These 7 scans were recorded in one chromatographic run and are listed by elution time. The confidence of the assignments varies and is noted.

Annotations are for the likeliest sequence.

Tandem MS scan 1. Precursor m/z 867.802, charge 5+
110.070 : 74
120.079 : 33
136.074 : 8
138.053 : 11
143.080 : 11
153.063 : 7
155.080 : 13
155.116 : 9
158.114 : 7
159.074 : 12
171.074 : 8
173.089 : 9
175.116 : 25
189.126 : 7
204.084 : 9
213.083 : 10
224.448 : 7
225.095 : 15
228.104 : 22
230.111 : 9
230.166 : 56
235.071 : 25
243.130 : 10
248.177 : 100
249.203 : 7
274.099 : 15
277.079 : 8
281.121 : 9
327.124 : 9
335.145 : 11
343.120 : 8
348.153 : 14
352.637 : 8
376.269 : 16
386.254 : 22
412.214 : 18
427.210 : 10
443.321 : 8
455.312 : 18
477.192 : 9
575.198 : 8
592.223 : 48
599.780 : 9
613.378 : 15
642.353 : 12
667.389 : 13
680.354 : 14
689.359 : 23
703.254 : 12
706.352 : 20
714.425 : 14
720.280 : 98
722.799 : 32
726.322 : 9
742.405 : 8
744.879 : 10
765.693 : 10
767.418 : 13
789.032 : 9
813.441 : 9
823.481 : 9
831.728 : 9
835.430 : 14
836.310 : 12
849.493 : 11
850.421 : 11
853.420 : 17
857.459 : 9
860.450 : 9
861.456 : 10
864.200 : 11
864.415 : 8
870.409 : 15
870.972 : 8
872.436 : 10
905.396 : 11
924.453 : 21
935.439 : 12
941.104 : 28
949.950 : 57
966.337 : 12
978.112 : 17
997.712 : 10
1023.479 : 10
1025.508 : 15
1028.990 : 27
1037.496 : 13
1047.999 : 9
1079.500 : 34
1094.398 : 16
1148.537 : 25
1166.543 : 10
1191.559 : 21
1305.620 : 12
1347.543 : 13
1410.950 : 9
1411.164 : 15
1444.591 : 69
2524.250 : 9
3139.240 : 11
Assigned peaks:
720.280,y5
110.070,imm H
1444.591,y12
949.950,y14^2+
230.166,tag ion
592.223,y4
1079.500,y17^2+
120.079,imm F
722.799,y12^2+
941.104,y24^3+
1028.990,y16^2+
175.116,y1
924.453,b6
1191.559,y19^2+
706.352,b4
455.312,int PK(+229.16)
853.420,b5
1094.398,y8
1411.164,y24^2+
870.409,y22^3+
613.378,int GTPK(+229.16)
274.099,int TGD
225.095,int SH
1025.508,b7
348.153,int EFA
155.080,int PG
1347.543,y11
642.353,b4-64
966.337,y7
159.074,int TG
703.254,y5-17
335.145,y2
864.200,parent-17^5+
243.130,int LE
765.693,y18^3+
213.083,int PN(+0.98)
173.089,int AT
230.111,int TQ
327.124,int PN(+0.98)GG
575.198,y4-17
First choice: (+229.16)-M(+15.99)SLEFATGDSTQPN(+0.98)GGLSHTGTPK(+229.16)PPGVQMDQPC(+57.02)C(+57.02)R selected as M+1 (prob. 0.85)
Elemental formula: C175[13C]8H291N49[15N]2O62S4

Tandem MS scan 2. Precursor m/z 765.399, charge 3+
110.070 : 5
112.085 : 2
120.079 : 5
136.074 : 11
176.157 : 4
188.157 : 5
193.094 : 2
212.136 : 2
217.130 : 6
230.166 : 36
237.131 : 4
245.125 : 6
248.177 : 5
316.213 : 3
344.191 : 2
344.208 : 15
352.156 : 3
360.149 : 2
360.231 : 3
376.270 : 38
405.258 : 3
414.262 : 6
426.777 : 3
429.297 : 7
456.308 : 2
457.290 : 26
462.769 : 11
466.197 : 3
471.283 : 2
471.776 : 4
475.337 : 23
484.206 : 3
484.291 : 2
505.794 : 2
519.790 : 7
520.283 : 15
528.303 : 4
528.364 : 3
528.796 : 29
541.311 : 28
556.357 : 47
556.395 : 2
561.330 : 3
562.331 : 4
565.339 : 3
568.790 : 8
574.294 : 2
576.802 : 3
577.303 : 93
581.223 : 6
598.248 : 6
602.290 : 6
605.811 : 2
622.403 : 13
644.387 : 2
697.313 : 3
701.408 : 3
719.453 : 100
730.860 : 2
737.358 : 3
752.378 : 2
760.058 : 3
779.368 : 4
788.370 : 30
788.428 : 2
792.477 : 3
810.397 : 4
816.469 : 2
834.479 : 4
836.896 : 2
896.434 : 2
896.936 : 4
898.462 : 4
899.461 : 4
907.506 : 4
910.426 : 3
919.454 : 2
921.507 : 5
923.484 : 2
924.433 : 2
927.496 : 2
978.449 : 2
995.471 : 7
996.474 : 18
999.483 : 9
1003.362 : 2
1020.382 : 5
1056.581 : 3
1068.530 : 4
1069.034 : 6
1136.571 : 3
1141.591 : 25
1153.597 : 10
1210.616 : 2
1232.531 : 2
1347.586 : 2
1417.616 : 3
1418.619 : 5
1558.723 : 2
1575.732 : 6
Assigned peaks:
719.453,y4
577.303,b8^2+
556.357,b3
376.270,y1
230.166,tag ion
788.370,b12^2+
457.290,b2
1141.591,y8
475.337,y2
344.208,b1
622.403,y3
462.769,b6^2+
136.074,imm Y
1153.597,b8
568.790,b8-17^2+
429.297,a2
519.790,b7^2+
1575.732,b12
245.125,int PF
598.248,int PRDNN(+0.98)
217.130,int PF-28
921.507,y6
120.079,imm F
834.479,y5
779.368,b12-18^2+
907.506,b6-17
405.258,b5^2+
316.213,a1
360.231,y4^2+
1136.571,b8-17
792.477,b5-17
528.364,a3
910.426,b14^2+
344.191,int PFV
1210.616,b9
836.896,b13^2+
816.469,y5-18
360.149,int DPF
605.811,b9^2+
112.085,imm R-17
730.860,b11^2+
919.454,y14^2+
First choice: (+229.16)-NLVPRDNN(+0.98)GYSDPFVK(+229.16) (prob. 0.98)
Elemental formula: C97[13C]8H162N24[15N]2O31

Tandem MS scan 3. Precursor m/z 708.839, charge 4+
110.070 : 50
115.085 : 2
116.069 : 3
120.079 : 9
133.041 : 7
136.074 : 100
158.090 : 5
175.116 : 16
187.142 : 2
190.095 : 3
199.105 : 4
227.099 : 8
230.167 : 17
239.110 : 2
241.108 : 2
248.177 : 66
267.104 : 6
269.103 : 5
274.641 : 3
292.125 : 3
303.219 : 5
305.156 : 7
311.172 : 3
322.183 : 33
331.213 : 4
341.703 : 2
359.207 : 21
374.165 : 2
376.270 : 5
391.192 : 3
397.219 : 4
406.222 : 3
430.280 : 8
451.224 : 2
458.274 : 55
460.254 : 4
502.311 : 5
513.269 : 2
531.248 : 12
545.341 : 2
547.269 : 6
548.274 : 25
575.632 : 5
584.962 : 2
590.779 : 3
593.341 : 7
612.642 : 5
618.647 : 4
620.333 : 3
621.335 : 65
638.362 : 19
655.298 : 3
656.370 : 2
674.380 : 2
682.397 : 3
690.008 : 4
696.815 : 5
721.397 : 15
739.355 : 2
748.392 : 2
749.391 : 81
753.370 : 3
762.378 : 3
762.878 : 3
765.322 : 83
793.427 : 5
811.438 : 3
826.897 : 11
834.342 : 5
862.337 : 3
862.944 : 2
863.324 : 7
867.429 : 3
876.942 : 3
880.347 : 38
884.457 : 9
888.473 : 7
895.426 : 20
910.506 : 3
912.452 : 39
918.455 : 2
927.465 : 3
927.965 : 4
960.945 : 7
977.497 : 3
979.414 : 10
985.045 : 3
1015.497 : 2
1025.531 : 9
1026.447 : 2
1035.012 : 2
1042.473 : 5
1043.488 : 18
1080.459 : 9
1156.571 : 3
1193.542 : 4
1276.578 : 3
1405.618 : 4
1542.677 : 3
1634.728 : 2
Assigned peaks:
136.074,imm Y
749.391,b4
621.335,b3
458.274,b2
110.070,imm H
912.452,b5
359.207,b1
895.426,b5-17
1043.488,b6
230.167,tag ion
175.116,y1
721.397,a4
884.457,a5
120.079,imm F
430.280,a2
227.099,int PE
593.341,a3
133.041,imm C(cam)
267.104,int HE
269.103,int MH
158.090,y1-17
696.815,b9-18^2+
331.213,a1
199.105,int PE-28
292.125,int YQ
655.298,b8^2+
590.779,b7^2+
391.192,int VYQ
374.165,int PEF
1015.497,a6
239.110,int HE-28
241.108,int MH-28
First choice: (+229.16)-EVYQYMHETITVNGC(+57.02)PEFRAR selected as M+3 (prob. 0.98)
Elemental formula: C121[13C]4H190N33[15N]O37S2

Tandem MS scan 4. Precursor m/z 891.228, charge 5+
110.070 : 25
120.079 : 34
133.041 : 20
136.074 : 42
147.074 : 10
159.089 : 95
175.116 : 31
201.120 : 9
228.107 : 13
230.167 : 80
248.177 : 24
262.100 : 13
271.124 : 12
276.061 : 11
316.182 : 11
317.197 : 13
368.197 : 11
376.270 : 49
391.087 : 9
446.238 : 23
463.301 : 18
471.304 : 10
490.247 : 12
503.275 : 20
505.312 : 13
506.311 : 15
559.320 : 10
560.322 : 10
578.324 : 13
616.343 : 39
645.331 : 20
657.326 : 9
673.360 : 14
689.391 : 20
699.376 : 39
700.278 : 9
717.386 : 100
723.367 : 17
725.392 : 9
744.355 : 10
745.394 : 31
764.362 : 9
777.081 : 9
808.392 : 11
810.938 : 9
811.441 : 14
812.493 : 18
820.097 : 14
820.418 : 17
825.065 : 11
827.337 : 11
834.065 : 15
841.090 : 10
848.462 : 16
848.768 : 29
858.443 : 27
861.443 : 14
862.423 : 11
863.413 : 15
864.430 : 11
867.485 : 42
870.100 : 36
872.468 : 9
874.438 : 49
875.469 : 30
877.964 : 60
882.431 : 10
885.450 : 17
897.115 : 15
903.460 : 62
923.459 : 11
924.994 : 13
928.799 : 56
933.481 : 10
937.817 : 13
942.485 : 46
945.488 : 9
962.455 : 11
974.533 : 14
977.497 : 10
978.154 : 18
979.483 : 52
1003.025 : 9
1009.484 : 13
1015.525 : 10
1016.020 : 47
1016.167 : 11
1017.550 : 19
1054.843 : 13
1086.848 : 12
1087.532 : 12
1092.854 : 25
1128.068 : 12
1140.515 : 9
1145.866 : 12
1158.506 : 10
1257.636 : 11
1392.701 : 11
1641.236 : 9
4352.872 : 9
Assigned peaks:
717.386,b5
159.089,imm W
230.167,tag ion
903.460,b6
928.799,y23^3+
979.483,y8
867.485,y14^2+
136.074,imm Y
616.343,b4
699.376,b5-18
120.079,imm F
175.116,y1
875.469,a6
110.070,imm H
446.238,b2
133.041,imm C(cam)
689.391,a5
885.450,b6-18
974.533,y16^2+
811.441,y13^2+ iso1
924.994,y15^2+
490.247,y8^2+
1145.866,y28^3+
1392.701,y23^2+
962.455,y8-17
560.322,b3 iso1
882.431,y7
559.320,b3
700.278,int PDDESR
391.087,int C(+57.02)DD
810.938,y13^2+
First choice: (+229.16)-TDLGTWLC(+57.02)DDNFPDDESRHVDLGGGLK(+229.16)PPGYYVQR selected as M+1 (prob. 0.80); alternatively (+229.16)-TDLGTWLC(+57.02)DDN(+0.98)FPDDESRHVDLGGGLK(+229.16)PPGYYVQR (prob. 0.10)

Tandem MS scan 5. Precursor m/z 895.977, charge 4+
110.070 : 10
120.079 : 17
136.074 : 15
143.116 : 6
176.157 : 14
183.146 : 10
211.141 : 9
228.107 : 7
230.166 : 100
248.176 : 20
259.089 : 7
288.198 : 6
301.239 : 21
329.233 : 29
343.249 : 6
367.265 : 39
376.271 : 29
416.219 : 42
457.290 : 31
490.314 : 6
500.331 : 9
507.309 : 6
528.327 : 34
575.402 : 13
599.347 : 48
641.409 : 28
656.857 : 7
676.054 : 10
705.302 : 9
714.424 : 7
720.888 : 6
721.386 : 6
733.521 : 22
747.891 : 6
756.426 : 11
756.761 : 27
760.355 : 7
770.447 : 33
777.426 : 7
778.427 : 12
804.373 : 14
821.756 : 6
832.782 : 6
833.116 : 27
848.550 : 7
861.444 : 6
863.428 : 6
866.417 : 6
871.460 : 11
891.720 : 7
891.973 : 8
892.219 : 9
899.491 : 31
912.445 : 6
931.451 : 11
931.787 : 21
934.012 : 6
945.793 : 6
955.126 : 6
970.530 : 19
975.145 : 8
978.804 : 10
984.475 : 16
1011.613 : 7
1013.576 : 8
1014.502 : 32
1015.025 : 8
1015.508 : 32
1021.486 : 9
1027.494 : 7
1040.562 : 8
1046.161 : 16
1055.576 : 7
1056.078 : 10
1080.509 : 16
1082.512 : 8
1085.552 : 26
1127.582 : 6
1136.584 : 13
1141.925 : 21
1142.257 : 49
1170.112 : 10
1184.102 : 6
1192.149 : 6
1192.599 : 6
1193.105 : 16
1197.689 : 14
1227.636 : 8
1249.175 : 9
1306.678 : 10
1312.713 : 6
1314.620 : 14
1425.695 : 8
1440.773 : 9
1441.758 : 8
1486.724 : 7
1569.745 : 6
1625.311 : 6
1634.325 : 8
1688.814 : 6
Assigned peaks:
230.166,tag ion
599.347,y5^2+
367.265,y2^2+
528.327,b3
770.447,b5
457.290,b2
899.491,b6
376.271,y1
329.233,b1
641.409,b4
756.761,y12^3+ iso1
1085.552,b8
733.521,y2
301.239,a1
970.530,b7
1193.105,b17^2+ iso1
136.074,imm Y
1314.620,b10
1197.689,y5
756.426,y12^3+
500.331,a3
892.219,parent-17^4+ iso2
1440.773,y7
891.973,parent-17^4+ iso1
656.857,y6^2+
714.424,int LENK(+229.16)
848.550,y3
891.720,parent-17^4+
777.426,y8^2+
1011.613,y4
1312.713,y6
832.782,y14^3+
1192.599,b17^2+
721.386,y7^2+ iso1
720.888,y7^2+
First choice: (+229.16)-VQALEEAN(+0.98)NDLENK(+229.16)IQDWYDK(+229.16)K(+229.16) (prob. 0.80); alternatively (+229.16)-VQALEEANN(+0.98)DLENK(+229.16)IQDWYDK(+229.16)K(+229.16) (prob. 0.15); alternatively (+229.16)-VQALEEANNDLEN(+0.98)K(+229.16)IQDWYDK(+229.16)K(+229.16) (prob. 0.05)

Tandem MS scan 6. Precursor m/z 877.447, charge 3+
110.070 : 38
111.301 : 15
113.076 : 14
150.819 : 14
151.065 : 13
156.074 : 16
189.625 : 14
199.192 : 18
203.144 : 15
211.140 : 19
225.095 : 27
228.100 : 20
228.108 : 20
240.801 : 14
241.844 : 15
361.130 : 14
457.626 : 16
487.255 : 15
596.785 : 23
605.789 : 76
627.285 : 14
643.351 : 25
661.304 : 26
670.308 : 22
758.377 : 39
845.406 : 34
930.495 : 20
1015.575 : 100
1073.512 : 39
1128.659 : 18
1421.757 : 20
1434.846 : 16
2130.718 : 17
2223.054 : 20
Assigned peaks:
1015.575,y9
605.789,b9^2+
1073.512,b8
758.377,b5
110.070,imm H
845.406,b6
661.304,b10-18^2+
643.351,b4
596.785,b9-18^2+
670.308,b10^2+
211.140,int LP
1128.659,y10
First choice: (+229.16)-IANDN(+0.98)SLN(+0.98)HEYLPILGLAEFR (prob. 0.90)
Elemental formula: C116[13C]4H185N28[15N]O37

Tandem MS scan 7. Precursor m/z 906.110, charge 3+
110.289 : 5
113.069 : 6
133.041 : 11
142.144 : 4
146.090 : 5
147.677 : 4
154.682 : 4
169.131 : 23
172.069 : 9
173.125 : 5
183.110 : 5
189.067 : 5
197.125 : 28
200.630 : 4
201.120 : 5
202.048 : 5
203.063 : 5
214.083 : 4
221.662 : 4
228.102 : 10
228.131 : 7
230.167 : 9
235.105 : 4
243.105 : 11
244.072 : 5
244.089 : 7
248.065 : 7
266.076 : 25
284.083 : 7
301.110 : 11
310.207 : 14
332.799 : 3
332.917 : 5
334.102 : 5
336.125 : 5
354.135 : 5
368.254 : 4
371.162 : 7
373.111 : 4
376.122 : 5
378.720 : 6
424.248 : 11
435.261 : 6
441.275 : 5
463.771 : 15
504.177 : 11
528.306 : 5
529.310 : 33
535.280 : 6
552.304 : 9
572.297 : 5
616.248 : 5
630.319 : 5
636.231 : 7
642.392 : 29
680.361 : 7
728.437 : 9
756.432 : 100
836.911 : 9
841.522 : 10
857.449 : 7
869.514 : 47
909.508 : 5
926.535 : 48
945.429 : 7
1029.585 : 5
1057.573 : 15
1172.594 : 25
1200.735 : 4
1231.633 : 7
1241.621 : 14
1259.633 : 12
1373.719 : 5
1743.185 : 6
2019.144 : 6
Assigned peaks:
756.432,b5
926.535,b7
869.514,b6
529.310,b3
642.392,b4
197.125,int VP
1172.594,b9
266.076,y2
169.131,int VP-28
1057.573,b8
1241.621,b10-18
310.207,int PVL
1259.633,b10
424.248,int PVLN
243.105,int NQ
133.041,imm C(cam)
301.110,int GNE
504.177,y4-18
841.522,a6
728.437,a5
552.304,int PVLNQ
230.167,tag ion
172.069,int GN
228.131,int LN
945.429,y8
248.065,y2-18
244.089,int NE
680.361,int PVLNQQ
371.162,int NQQ
636.231,y5
1231.633,a10
909.508,b7-17
1029.585,a8
334.102,int MDS
203.063,int DS
201.120,int SL
173.125,int SL-28
189.067,int GM
376.122,y3-18
183.110,int SL-18
First choice: (+229.16)-LGELNIGMDSLGNEVPVLNQQC(+57.02)S (prob. 0.90)
Elemental formula: C111[13C]4H191N30[15N]O40S2 | Cleavage: one end was not made by the enzyme

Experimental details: This sample is of Mus musculus origin. Experimental condition: run type: fraction series; material: striatum; mixed conditions: vehicle + L-dopa and sitagliptin + L-dopa; fraction: fraction 01. The enzyme used for digestion was trypsin. Which instrument and fragmentation? Orbitrap Exploris 240 and HCD.